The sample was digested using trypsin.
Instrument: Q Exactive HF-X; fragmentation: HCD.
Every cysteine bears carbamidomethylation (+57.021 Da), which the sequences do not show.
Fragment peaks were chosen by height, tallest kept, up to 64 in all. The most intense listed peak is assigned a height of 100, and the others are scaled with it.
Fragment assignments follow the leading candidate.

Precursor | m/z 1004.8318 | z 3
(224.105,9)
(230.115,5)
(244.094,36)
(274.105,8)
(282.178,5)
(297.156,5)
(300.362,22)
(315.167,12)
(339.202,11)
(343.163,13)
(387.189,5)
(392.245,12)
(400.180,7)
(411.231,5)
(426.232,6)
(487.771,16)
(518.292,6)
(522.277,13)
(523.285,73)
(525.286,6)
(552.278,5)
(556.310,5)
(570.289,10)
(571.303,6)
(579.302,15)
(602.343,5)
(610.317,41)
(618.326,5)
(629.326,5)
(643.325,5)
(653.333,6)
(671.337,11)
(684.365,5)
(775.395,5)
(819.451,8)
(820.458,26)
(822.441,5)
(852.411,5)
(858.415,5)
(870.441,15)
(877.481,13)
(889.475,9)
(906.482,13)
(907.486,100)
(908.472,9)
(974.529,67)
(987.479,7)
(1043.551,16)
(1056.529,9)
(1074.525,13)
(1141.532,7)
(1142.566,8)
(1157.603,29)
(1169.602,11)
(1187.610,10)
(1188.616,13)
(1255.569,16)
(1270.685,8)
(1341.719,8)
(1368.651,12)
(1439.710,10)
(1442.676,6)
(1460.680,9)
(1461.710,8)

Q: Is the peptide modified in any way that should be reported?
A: Yes, this peptide carries phosphorylation on S21 and a SILAC label on K31.

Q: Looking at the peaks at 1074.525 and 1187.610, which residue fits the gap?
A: The two peaks differ by 113.085; this matches leucine or isoleucine (L/I), residue mass 113.084.

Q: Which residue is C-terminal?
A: K = lysine.

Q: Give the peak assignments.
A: 282.178 (y2 +MK(+4)) | 339.202 (y3 +G) | 426.232 (y4 +S) | 523.285 (y5 +P) | 610.317 (y6 +S) | 820.458 (y8 +PL) | 877.481 (y9 +G) | 974.529 (y10 +P) | 487.771 (y10++) | 1141.532 (y11 +S(ph)) | 1255.569 (y12 +N) | 1368.651 (y13 +L) | 1439.710 (y14 +A) | 244.094 (b3 +DAG) | 343.163 (b4 +V) | 400.180 (b5 +G) | 570.289 (b7 +GL) | 671.337 (b8 +T) | 870.441 (b10 +QA) | 1074.525 (b12 +GF) | 1187.610 (b13 +L) | 1043.551 (y11-H3PO4) | 522.277 (y11-H3PO4++) | 1157.603 (y12-H3PO4) | 579.302 (y12-H3PO4++) | 1270.685 (y13-H3PO4) | 1341.719 (y14-H3PO4) | 552.278 (b7-H2O) | 653.333 (b8-H2O) | 852.411 (b10-H2O) | 1056.529 (b12-H2O) | 1169.602 (b13-H2O) | 1442.676 (b16-H2O) | 315.167 (a4) | 230.115 (TQ internal) | 274.105 (SGE internal) | 387.189 (LSGE internal) | 1188.616 (b13 M+1)

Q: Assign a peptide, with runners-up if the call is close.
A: DAGVGGLTQAGFLSGELALNS(ph)PGPLSPSGMK(+4), near certain, 99%

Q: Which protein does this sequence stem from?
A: Transcription factor E2-alpha (TCF3, P15923), residues 114 to 144.